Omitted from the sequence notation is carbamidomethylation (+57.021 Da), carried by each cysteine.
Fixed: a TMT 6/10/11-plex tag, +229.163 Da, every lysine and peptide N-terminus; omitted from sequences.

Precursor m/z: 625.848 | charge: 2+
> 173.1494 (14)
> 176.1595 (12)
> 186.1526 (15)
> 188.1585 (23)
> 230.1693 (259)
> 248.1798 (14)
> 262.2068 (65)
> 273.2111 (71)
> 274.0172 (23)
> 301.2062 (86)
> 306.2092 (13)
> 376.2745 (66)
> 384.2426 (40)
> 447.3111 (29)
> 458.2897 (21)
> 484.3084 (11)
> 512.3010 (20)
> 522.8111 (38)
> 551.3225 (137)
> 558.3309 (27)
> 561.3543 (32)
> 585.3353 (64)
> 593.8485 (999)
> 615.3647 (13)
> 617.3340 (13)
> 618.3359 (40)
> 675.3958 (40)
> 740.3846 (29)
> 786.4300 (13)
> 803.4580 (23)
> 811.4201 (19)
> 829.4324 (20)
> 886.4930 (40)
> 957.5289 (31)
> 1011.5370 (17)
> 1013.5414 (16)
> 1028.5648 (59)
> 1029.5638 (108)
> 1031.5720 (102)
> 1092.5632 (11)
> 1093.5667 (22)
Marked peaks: p-CH4SO(2+) 593.8485, whole tag 230.1693, b1 301.2062, a1 273.2111, y1 376.2745, y6-CH4SO 886.4930, b2-CH4SO 384.2426, y4 675.3958, y3 561.3543, b5-CH4SO 740.3846, y2 447.3111, y5 803.4580, b3-CH4SO 512.3010, b6-CH4SO 811.4201, y5-NH3 786.4300, p-NH3(2+) 617.3340
Sequences that fit:
* AM(ox)QNNAK: very likely, 90%
PTMs: oxidation on M2; Share of listed intensity explained: 66%; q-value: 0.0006; Order not fixed by the main ion series: none

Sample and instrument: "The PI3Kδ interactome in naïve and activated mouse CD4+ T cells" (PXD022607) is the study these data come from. Organism(s): Mus musculus. Sample conditions: material: CD4+ T cell blasts; extract: streptavidin affinity purification; mixed: p110δ-AviTag vs control pull-down, unstimulated vs TCR-stimulated. Digestion: trypsin. Acquired on Q Exactive Plus with HCD.